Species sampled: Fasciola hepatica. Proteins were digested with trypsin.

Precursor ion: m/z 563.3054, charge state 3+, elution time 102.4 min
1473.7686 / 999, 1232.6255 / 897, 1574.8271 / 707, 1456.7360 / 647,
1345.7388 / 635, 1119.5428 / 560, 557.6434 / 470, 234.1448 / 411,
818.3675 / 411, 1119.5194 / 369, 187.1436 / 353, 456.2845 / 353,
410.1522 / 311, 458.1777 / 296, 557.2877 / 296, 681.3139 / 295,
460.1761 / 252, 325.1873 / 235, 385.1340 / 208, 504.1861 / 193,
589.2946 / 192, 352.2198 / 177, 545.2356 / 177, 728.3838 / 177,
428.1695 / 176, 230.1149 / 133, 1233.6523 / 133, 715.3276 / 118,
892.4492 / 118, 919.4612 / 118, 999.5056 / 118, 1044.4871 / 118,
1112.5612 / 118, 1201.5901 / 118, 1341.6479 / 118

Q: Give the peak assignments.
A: 234.14 -> y2 +SK | 681.31 -> y6 | 818.37 -> y7 +H | 1119.54 -> y10 +SLT | 1232.63 -> y11 +L | 1473.77 -> y13 +QL | 1574.83 -> y14 +T | 456.28 -> b4 | 1456.74 -> y13-NH3 | 728.38 -> y13-H2O++ | 325.19 -> b3-H2O | 187.14 -> a2 | 230.11 -> internal TQ

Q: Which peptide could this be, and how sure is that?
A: LTQLLSLTHAFNDSK [99%]

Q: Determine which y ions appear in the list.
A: y2, y6, y7, y10, y11, y13 and y14.

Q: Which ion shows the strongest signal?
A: m/z 1473.7686 is y13: the last 13 residues (QLLSLTHAFNDSK), charge 1+.